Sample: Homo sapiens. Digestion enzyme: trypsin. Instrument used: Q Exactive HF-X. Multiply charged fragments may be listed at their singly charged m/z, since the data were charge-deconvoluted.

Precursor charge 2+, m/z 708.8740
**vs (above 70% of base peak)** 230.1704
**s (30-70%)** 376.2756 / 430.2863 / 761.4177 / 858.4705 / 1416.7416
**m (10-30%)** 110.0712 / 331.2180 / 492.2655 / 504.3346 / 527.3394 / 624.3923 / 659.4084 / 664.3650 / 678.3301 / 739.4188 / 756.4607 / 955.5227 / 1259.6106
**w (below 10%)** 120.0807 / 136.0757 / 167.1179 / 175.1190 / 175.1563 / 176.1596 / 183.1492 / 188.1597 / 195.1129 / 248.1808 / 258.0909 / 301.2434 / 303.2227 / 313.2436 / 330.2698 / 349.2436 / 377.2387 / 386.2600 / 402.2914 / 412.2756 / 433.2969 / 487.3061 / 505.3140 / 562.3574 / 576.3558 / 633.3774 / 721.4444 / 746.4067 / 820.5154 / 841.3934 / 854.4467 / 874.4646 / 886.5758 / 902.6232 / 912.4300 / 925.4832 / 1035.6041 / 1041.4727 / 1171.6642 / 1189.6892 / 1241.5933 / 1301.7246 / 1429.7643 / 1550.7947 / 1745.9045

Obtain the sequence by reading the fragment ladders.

Precursor m/z = 708.8740, charge = 2+, neutral mass = 1415.733 Da.

y fragments, read from the C-terminus, starting with one water and one proton (19.018):
y1 376.2756: +357.2578 = K(+229.16)
y2 505.3140: +129.0384 = E
y3 576.3558: +71.0418 = A
y4 739.4188: +163.0630 = Y
y5 854.4467: +115.0279 = D
y6 925.4832: +71.0365 = A
The whole peptide (MH+) lies 491.26 above the last y ion, matching a mass that would fit D + F, or M + M, after taking off the terminal +229.16

b fragments, read from the N-terminus, starting with one proton (1.007):
b1 377.2387: +376.2314 = F with the terminal +229.16
b2 492.2655: +115.0268 = D
b(n) 678.3301: +186.0646 = a mass that would fit W, or A + D, or E + G
b(n) 841.3934: +163.0633 = Y
b(n) 912.4300: +71.0366 = A
b(n) 1041.4727: +129.0427 = E
Last b ion to MH+ minus water: 357.26 = K(+229.16)

So the match is [+229.1629]-FDADYAEK[+229.1629], and its mass works out to 1415.734 Da.

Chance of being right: 99%
Peak assignments:
- cleaved tag, 230.1704
- y1, 376.2756
- prec, 1416.7416
- b4, 678.3301
- b2, 492.2655
- y4, 739.4188
- y3, 576.3558
- y2-18, 487.3061
- y6, 925.4832
- b1, 377.2387
- b5, 841.3934
- b6, 912.4300
- b7, 1041.4727
- a1, 349.2436
- y2, 505.3140
- imm(Y), 136.0757
- y5, 854.4467
- imm(F), 120.0807